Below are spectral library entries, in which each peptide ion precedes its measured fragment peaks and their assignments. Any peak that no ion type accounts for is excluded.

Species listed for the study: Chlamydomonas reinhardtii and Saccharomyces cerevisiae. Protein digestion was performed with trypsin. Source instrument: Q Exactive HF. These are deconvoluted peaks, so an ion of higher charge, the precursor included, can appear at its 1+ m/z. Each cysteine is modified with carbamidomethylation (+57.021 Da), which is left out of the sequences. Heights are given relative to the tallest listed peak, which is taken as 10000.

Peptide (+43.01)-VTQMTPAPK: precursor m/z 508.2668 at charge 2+
873.451[2717] y8;
772.402[2991] y7;
755.376[2021] y7-17;
754.389[2124] y7-18;
644.345[6309] y6;
626.333[930] y6-18;
513.303[3972] y5;
462.200[485] int(TQMT);
412.257[9155] y4;
372.185[927] b3;
354.176[571] b3-18;
315.202[1092] y3;
244.166[10000] y2;
244.129[1235] b2;
226.156[1451] y2-18;
226.119[1022] b2-18;
147.113[2288] y1;
143.082[7759] b1;
130.087[994] y1-17;
129.102[4138] y1-18;
115.087[9844] a1;
104.053[455] imm M;
101.071[2600] imm Q;
84.081[1992] imm K-17;
84.045[1675] imm Q-17;
74.061[4153] imm T;
72.081[5386] imm V
ID confidence: 0.90

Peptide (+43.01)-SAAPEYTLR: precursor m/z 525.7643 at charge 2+
849.445[460] y7;
778.410[10000] y6;
761.387[226] y6-17;
681.358[1219] y5;
552.315[1559] y4;
288.203[303] y2;
273.120[967] b3;
245.124[387] a3;
227.104[777] int(PE);
215.140[343] int(TL);
202.083[3833] b2;
199.109[668] int(PE-28);
197.129[408] int(TL-18);
187.144[352] int(TL-28);
184.072[5713] b2-18;
175.119[3044] y1;
158.093[399] y1-17;
136.076[1532] imm Y;
131.046[428] b1;
112.087[308] imm R-17;
103.051[221] a1;
102.056[660] imm E;
86.097[5190] imm L/I;
84.045[357] imm E-18;
74.061[351] imm T
ID confidence: 0.85

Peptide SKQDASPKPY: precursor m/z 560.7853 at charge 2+
939.491[231] b9;
905.435[1429] y8;
888.411[656] y8-17;
887.425[597] y8-18;
842.436[812] b8;
824.432[174] b8-18;
777.376[1095] y7;
714.346[142] b7;
662.350[672] y6;
617.290[1223] b6;
600.266[225] b6-17;
599.278[372] b6-18;
591.313[439] y5;
530.260[594] b5;
517.267[191] y9^2;
512.242[138] b5-18;
504.282[1082] y4;
459.220[589] b4;
441.208[105] b4-18;
407.225[348] y3;
372.189[118] int(KQD);
344.194[964] b3;
327.168[139] b3-17;
326.184[402] b3-18;
313.187[973] int(SPK);
295.177[131] int(SPK-18);
279.134[10000] y2;
256.129[193] int(ASP);
244.093[310] int(QD);
226.155[5239] int(PK);
216.135[2632] b2;
216.099[114] int(QD-28);
199.108[215] b2-17;
198.124[859] b2-18;
185.093[228] int(SP);
159.076[102] int(AS);
157.097[175] int(SP-28);
136.076[141] imm Y;
101.071[213] imm Q;
84.081[1298] imm K-17;
84.045[150] imm Q-17
ID confidence: 0.99

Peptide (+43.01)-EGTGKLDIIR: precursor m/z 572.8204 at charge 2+
972.585[4818] y9;
915.566[2316] y8;
814.516[7255] y7;
757.494[1417] y6;
629.400[8811] y5;
516.315[4272] y4;
477.791[1265] y9-18^2;
449.280[736] y8-18^2;
401.287[4383] y3;
379.251[884] y6^2;
313.114[643] b3-18;
288.203[659] y2;
271.178[615] y2-17;
230.077[1090] b2;
216.098[668] int(GTG);
198.088[959] int(GTG-18);
175.119[7559] y1;
173.056[3390] b1;
158.093[492] y1-17;
145.061[2199] a1;
112.087[744] imm R-17;
102.055[2357] imm E;
86.097[10000] imm L/I;
84.081[2270] imm K-17;
84.045[970] imm E-18
ID confidence: 0.90